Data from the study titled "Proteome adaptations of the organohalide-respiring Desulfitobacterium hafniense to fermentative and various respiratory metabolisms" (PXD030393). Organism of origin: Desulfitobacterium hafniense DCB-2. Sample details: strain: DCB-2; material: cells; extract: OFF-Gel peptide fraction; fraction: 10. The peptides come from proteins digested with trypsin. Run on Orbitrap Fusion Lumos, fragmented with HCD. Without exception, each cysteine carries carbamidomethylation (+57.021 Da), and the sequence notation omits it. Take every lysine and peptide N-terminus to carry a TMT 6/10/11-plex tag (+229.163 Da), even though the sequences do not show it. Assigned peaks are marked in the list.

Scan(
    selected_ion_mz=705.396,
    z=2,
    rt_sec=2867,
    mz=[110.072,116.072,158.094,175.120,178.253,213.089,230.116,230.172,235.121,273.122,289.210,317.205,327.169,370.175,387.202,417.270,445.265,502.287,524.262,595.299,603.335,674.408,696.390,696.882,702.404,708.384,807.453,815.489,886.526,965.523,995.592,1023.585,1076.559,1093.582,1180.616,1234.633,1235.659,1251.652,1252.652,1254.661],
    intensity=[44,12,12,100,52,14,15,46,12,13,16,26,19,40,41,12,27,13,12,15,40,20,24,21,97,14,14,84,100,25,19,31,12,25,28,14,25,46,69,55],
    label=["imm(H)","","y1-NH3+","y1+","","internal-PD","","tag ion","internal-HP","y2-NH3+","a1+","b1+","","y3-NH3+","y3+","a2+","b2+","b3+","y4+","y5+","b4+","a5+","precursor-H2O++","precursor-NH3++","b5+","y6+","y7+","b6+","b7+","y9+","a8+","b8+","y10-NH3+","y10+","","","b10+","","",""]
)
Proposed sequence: SQGTVIAHPDR (0.99)
Chemical formula: C57[13C]4H101N18[15N]O19 | Bond coverage: 9 of 10 | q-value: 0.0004 | Protein: Methyl-accepting chemotaxis sensory transducer (Dhaf_4543, B8FWP6) | Residues: 193-203 | Precursor neutral mass: 1408.777 Da | Termini: one end was not made by the enzyme